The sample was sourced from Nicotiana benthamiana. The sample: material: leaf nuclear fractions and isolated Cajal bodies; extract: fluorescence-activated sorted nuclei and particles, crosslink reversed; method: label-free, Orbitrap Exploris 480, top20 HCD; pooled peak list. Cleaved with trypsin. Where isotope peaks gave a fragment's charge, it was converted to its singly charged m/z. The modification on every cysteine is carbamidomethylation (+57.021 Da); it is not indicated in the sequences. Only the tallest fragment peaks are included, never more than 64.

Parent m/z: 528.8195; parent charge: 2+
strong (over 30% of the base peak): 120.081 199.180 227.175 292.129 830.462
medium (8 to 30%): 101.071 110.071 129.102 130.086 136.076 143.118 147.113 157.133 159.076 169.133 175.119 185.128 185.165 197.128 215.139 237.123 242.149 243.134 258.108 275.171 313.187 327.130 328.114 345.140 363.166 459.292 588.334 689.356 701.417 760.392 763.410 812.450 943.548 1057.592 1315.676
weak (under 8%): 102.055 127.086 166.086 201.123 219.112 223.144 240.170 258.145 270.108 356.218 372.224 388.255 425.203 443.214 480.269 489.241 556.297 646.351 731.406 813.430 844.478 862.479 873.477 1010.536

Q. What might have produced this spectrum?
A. LIELEALQK
Probability: 99%

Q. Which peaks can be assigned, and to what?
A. y7 (830.462), a2 (199.180), b2 (227.175), y6 (701.417), y1-H2O (129.102), imm. Q (101.071), y1 (147.113), y5 (588.334), y4 (459.292), y2 (275.171), y7-H2O (812.450), y1-NH3 (130.086), y8 (943.548), internal ALQ (313.187), y3 (388.255), imm. E (102.055), b3 (356.218), y2-NH3 (258.145), y7-NH3 (813.430), internal ELEA (443.214)

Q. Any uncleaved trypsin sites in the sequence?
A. Zero.

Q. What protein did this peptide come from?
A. Uncharacterized protein LOC104218783 (LOC104218783, A0A1U7VMS2, Nicotiana sylvestris), residues 153 to 161; it is shared, with other genes numbering 1.